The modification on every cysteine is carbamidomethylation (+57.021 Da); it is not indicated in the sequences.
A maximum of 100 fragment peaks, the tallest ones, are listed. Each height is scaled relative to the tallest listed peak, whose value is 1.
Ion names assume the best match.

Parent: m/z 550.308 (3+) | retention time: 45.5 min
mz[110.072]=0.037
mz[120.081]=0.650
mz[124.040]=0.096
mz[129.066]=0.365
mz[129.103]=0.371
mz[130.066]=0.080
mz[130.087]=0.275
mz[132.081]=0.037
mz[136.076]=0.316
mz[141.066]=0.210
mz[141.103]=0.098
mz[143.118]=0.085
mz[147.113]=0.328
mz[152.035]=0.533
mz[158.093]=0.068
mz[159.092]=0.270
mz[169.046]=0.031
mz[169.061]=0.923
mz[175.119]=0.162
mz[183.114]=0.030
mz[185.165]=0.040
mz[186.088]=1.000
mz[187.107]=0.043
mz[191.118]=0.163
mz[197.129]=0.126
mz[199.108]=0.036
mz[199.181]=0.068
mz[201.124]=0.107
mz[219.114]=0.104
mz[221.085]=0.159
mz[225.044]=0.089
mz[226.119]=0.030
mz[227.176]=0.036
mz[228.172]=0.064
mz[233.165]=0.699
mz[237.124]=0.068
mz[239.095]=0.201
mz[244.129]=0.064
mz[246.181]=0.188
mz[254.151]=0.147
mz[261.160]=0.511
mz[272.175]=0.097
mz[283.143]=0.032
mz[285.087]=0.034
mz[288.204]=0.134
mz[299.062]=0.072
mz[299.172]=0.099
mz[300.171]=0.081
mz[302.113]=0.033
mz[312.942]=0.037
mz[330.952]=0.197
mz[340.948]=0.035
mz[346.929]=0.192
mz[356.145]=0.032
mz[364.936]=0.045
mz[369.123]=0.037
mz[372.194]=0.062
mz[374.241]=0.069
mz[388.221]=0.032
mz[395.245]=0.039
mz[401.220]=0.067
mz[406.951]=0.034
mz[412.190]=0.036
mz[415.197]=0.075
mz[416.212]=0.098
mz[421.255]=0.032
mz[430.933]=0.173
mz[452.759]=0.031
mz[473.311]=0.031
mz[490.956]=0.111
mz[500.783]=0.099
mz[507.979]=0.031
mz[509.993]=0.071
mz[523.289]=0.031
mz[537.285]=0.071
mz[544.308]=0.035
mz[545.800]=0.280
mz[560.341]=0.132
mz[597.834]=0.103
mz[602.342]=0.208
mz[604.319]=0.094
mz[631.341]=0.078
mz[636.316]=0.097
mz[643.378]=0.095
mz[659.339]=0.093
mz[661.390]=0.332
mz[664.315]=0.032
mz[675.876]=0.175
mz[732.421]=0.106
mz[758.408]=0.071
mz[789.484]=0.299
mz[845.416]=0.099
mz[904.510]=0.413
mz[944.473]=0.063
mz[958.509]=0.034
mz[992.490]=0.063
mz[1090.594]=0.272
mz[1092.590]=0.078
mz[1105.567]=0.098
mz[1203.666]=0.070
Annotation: 120.08 -> F immonium, 129.10 -> y1-H2O, 130.09 -> y1-NH3, 147.11 -> y1, 158.09 -> a2, 159.09 -> W immonium, 169.06 -> b2-NH3, 186.09 -> b2, 228.17 -> y2-H2O, 233.17 -> internal LF-CO, 244.13 -> internal DK, 246.18 -> y2, 261.16 -> internal LF, 272.18 -> internal LW-CO, 299.17 -> b3, 300.17 -> internal LW, 302.11 -> internal WD, 374.24 -> internal LFL, 395.25 -> y7++, 415.20 -> internal LWD, 416.21 -> internal TSNI, 452.76 -> y8++, 473.31 -> y4, 537.29 -> y9-NH3++, 544.31 -> prec-H2O+++, 545.80 -> y9++, 560.34 -> y5, 602.34 -> y10++, 643.38 -> y6-H2O, 661.39 -> y6, 675.88 -> y11++, 732.42 -> y12++, 789.48 -> y7, 904.51 -> y8, 1090.59 -> y9, 1203.67 -> y10
Rank 1: GQLFLWDKTSNIVK (confidence 99%)
Formula: C77H121N19O21
Share of listed intensity explained: 58%
Bonds covered: 11 of 13
Source protein: Fc receptor-like protein 2 (FCRL2, Q96LA5)
Protein's organism: Homo sapiens
Order not shown by the fragments: G1-Q2, N11-I12

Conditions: In terms of species, the sample is from Homo sapiens. The digestion used trypsin. Peptide fragmentation: HCD.